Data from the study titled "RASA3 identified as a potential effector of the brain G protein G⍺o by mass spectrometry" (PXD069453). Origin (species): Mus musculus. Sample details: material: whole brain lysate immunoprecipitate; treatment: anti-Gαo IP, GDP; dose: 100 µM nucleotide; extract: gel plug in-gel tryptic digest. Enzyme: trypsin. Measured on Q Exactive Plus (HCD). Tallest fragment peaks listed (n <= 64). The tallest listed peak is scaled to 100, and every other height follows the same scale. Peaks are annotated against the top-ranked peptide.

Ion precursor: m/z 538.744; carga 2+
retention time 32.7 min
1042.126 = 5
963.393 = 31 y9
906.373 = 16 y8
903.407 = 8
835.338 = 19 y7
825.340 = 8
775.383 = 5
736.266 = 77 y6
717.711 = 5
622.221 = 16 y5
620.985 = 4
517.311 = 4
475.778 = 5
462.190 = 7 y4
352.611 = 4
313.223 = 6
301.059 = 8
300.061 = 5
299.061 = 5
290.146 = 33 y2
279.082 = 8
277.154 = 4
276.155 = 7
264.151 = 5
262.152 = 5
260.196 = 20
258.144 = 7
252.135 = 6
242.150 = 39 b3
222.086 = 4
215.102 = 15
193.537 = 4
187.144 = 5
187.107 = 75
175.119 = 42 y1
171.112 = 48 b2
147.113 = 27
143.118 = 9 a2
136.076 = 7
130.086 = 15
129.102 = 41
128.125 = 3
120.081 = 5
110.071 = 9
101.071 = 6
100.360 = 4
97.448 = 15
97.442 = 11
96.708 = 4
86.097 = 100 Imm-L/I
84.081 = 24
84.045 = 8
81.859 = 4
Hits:
- IGAVNC[Carbamidomethyl]GDDR, 99%
Modified residues: carbamidomethylation on C6
Theoretical neutral mass: 1075.4717 Da
Bond coverage: 8 of 9
Taxon: Mus musculus
Precursor neutral mass: 1075.473 Da